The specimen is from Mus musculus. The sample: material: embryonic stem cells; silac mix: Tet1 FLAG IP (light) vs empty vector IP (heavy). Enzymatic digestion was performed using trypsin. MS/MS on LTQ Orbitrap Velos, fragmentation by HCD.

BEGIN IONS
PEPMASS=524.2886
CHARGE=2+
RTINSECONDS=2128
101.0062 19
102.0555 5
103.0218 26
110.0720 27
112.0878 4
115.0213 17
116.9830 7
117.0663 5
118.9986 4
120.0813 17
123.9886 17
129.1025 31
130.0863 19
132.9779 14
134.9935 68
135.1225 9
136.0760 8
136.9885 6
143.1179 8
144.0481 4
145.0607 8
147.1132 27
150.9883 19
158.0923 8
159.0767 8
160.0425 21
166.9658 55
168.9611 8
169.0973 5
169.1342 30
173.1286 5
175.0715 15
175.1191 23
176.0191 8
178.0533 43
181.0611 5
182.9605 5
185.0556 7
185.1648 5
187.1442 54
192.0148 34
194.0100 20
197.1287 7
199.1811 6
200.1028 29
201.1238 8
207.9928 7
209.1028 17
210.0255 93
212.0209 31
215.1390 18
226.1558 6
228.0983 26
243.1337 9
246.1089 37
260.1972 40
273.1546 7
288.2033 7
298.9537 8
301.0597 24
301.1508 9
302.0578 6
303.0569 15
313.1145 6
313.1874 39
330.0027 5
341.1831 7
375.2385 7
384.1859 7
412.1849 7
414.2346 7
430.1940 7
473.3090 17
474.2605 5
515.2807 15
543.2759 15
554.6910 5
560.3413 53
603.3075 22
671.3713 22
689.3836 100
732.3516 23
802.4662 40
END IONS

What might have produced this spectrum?
SGTIESGGVLK
Estimated probability: 99%

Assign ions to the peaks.
689.38  y7
560.34  y6
260.20  y2
802.47  y8
246.11  b3
129.10  y1-H2O
147.11  y1
228.10  b3-H2O
671.37  y7-H2O
130.09  y1-NH3
473.31  y5
515.28  p-H2O 2+
301.15  int SGGV
145.06  b2
341.18  b4-H2O
102.06  imm. E
117.07  a2

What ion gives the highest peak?
The ion y7 accounts for m/z 689.3836: the last 7 residues (ESGGVLK), charge 1+.

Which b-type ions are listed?
b2 and b3.